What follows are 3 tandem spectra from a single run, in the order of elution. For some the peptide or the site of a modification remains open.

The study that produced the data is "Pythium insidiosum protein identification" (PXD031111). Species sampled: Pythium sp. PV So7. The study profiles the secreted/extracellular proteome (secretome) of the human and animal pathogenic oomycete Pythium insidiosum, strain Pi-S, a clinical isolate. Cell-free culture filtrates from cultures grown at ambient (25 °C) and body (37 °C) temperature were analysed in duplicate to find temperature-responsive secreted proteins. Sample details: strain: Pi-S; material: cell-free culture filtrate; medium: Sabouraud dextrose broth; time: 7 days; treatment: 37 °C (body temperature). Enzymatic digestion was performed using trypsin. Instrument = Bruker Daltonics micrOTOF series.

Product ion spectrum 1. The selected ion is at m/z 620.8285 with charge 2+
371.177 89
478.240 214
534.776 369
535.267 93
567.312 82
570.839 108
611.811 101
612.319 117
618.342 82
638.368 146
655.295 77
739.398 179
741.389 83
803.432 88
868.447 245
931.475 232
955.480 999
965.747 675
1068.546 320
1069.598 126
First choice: TALSETAKD[Methyl]YK [low, 60%] / TALSETAK[Methyl]DYK [very low, 25%]
Localization is not certain.
Peak annotations under the best match:
- 567.312: y4
- 739.398: y6 +TA
- 868.447: y7 +E
- 955.480: y8 +S
- 478.240: y8²⁺
- 1068.546: y9 +L
- 534.776: y9²⁺
- 931.475: b9
- 611.811: precursor-H2O²⁺
- 612.319: precursor-NH3²⁺

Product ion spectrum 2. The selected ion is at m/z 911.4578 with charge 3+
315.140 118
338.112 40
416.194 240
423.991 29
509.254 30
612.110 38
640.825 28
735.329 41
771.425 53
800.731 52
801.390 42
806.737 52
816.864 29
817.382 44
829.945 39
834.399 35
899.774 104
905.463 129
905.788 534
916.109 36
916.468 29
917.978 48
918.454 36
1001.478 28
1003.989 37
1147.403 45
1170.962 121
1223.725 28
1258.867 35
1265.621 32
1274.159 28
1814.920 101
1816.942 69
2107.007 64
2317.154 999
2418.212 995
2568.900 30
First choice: unknown

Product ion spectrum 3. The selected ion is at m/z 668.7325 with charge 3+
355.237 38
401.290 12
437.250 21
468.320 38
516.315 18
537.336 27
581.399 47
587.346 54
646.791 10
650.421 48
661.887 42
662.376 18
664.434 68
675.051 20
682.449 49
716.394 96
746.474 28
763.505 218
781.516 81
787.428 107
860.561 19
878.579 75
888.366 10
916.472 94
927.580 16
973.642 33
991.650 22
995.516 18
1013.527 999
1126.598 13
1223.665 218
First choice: [Carbamidomethyl]-LLALLTVPLPEAEADIIR [medium, 65%]
Peak annotations:
- 401.290: y3 +IIR
- 516.315: y4 +D
- 587.346: y5 +A
- 716.394: y6 +E
- 787.428: y7 +A
- 916.472: y8 +E
- 1013.527: y9 +P
- 1126.598: y10 +L
- 1223.665: y11 +P
- 355.237: b3 +[Carbamidomethyl]-LLA
- 468.320: b4 +L
- 581.399: b5 +L
- 682.449: b6 +T
- 781.516: b7 +V
- 878.579: b8 +P
- 991.650: b9 +L
- 995.516: y9-H2O
- 664.434: b6-H2O
- 763.505: b7-H2O
- 860.561: b8-H2O
- 973.642: b9-H2O